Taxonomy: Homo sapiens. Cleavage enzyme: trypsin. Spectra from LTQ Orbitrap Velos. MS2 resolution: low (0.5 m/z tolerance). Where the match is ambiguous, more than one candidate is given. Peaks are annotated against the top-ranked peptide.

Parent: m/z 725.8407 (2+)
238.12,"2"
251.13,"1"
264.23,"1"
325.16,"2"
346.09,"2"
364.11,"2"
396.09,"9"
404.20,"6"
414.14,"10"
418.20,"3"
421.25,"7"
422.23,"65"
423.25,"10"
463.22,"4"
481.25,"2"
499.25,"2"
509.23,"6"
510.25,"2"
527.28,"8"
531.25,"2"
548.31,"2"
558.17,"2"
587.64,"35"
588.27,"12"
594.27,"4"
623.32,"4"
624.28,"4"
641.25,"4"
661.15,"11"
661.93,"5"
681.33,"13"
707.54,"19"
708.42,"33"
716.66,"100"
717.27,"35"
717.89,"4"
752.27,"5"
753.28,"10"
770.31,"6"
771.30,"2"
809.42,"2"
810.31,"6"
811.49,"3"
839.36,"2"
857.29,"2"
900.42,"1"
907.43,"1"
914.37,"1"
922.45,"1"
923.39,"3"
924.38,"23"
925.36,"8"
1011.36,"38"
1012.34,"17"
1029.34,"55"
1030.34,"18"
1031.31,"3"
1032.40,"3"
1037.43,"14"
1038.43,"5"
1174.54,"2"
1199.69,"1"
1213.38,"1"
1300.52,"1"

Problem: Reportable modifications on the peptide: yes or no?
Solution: Yes, it is modified: a SILAC label on K13.

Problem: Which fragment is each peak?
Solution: 238.12 (y2), 325.16 (y3), 422.23 (y4), 594.27 (y6), 681.33 (y7), 810.31 (y8), 924.38 (y9), 1037.43 (y10), 587.64 (y11(2+)), 661.15 (y12(2+)), 414.14 (b3), 527.28 (b4), 641.25 (b5), 770.31 (b6), 914.37 (b8), 1029.34 (b9), 1300.52 (b12), 404.20 (y4-H2O), 396.09 (b3-H2O), 509.23 (b4-H2O), 623.32 (b5-H2O), 752.27 (b6-H2O), 753.28 (b6-NH3), 839.36 (b7-H2O), 1011.36 (b9-H2O), 499.25 (a4), 716.66 (parent-H2O(2+)), 423.25 (y4 iso1), 510.25 (b4-H2O iso1), 771.30 (b6 iso1), 811.49 (y8 iso1), 925.36 (y9 iso1), 1030.34 (b9 iso1), 1038.43 (y10 iso1)

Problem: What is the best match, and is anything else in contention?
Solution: EFHLNESGDPSSK[Label:2H(4)]
Probability correct: 0.99
Also possible: none

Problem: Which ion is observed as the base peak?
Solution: The ion at m/z 716.66 is parent-H2O(2+), corresponding to the whole peptide after loss of water.

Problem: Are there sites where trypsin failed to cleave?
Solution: The peptide contains none.

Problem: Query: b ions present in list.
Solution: b3, b4, b5, b6, b8, b9 and b12.

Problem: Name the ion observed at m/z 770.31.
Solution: The ion b6 gives the peak at m/z 770.31; it corresponds to the first 6 residues (EFHLNE), charge 1+.